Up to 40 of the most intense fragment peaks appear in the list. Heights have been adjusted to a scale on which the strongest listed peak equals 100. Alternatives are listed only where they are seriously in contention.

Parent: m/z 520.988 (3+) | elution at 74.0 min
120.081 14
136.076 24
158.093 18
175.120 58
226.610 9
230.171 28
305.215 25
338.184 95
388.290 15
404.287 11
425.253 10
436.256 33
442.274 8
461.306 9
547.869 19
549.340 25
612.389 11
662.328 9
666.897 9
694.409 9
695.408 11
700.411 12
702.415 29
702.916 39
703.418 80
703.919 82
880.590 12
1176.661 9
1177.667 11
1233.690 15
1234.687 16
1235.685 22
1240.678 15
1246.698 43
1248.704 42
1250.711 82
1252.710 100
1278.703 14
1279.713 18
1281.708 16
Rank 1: [+304.2071]-MIIK[+304.2071]EYR [60%]; alternatively [+304.2071]-MLLK[+304.2071]EYR [40%]
Mass alone cannot separate the I and L versions.
Explained peaks under the best match: 136.076 imm Y; 158.093 y1-NH3; 175.120 y1; 305.215 cleaved tag; 338.184 y2; 436.256 b1; 547.869 b4++; 549.340 b2; 612.389 b5++

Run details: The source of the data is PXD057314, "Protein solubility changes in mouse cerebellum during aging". The sample analysed here came from Mus musculus. Sample conditions: run type: fraction series; material: cerebellum; fraction: 30. Protein cleavage by trypsin. Which instrument and fragmentation? Orbitrap Exploris 480 and HCD.